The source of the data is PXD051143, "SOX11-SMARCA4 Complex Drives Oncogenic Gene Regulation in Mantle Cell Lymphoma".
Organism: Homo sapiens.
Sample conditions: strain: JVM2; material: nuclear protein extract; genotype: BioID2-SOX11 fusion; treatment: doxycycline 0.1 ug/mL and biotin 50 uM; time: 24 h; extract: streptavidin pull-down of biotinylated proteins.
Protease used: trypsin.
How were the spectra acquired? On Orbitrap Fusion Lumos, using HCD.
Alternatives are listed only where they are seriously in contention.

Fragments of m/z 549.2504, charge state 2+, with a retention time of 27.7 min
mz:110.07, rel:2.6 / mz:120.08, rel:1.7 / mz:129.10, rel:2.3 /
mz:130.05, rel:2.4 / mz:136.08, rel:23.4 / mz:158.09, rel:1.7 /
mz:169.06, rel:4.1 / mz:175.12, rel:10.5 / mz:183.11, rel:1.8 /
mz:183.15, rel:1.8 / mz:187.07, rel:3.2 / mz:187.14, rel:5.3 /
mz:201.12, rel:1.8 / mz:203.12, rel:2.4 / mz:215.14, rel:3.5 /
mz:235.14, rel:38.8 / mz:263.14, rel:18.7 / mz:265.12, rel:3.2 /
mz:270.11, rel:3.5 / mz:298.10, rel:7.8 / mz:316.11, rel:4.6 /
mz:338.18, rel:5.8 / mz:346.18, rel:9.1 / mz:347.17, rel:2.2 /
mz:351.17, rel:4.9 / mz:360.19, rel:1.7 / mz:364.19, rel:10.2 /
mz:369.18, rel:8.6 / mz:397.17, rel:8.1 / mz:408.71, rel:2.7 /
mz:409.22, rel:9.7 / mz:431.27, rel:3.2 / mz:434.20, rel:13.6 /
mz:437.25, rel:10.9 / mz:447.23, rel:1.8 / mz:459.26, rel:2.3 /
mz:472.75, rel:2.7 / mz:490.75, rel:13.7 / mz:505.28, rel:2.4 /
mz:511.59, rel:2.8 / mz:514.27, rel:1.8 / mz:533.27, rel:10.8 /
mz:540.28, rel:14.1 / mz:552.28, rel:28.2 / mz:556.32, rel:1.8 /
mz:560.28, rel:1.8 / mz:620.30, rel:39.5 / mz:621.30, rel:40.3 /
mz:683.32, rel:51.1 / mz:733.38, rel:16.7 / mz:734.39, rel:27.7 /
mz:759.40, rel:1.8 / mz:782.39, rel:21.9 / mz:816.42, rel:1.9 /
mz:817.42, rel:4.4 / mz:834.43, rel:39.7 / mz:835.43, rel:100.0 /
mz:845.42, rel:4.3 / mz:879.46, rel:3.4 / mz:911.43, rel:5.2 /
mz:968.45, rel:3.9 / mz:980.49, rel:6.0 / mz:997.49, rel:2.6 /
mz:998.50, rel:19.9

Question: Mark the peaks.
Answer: y1 +R (175.12), y2 +Y (338.18), y3 +V (437.25), y4 +D (552.28), y5 +M (683.32), y6 +V (782.39), y7 +E (911.43), y8 +G (968.45), b2 +EG (187.07), b3 +E (316.11), y1-NH3 (158.09), b2-H2O (169.06), b3-H2O (298.10), b4-H2O (397.17), imm Y (136.08)

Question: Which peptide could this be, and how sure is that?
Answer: EGEVMDVYR [99%]
Looks chimeric with: VYTLSVSGDR (2+, m/z 548.79): b2 (263.14), y3 (347.17), b3 (364.19), y4 (434.20), y5 (533.27), y6 (620.30), y7 (733.38), y8 (834.43), y9 (997.49)